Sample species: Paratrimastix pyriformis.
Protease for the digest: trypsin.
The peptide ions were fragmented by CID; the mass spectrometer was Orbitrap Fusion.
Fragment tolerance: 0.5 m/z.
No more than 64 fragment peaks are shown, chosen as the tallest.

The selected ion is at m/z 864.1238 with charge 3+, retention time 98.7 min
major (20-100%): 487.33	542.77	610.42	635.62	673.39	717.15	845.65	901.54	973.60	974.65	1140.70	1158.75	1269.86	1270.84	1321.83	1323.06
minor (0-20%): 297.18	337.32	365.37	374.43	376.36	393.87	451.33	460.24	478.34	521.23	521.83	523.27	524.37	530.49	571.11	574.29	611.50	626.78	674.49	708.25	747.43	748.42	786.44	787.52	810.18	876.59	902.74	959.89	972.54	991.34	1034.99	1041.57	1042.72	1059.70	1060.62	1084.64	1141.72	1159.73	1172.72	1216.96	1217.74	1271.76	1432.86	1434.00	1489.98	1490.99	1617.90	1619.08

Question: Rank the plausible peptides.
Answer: (tmt)-DTQVLDASVYPAQPEHSFK(tmt)
Chance of being right: 0.99

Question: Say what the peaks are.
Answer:
337.32,b4++
374.43,y4++
376.36,y1
393.87,b5++
451.33,b6++
487.33,y6++
523.27,y2
524.37,y2 isotope
530.49,b8++
571.11,b9-H2O++
574.29,b3
610.42,y3
611.50,y3 isotope
635.62,y9++
673.39,b4
674.49,b4 isotope
717.15,y10++
747.43,y4
748.42,y4 isotope
786.44,b5
787.52,b5 isotope
810.18,y12++
845.65,y13++
876.59,y5
901.54,b6
902.74,b6 isotope
959.89,y15++
972.54,b7
973.60,y6
974.65,y6 isotope
991.34,b16++
1034.99,b17++
1041.57,b8-H2O
1042.72,b8-H2O isotope
1059.70,b8
1060.62,b8 isotope
1084.64,y7-NH3
1140.70,b9-H2O
1141.72,b9-H2O isotope
1158.75,b9
1159.73,b9 isotope
1172.72,y8
1269.86,y9
1270.84,y9 isotope
1321.83,b10
1432.86,y10
1434.00,y10 isotope
1489.98,b12
1490.99,b12 isotope
1617.90,b13
1619.08,y12

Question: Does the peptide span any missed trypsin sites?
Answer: No, none.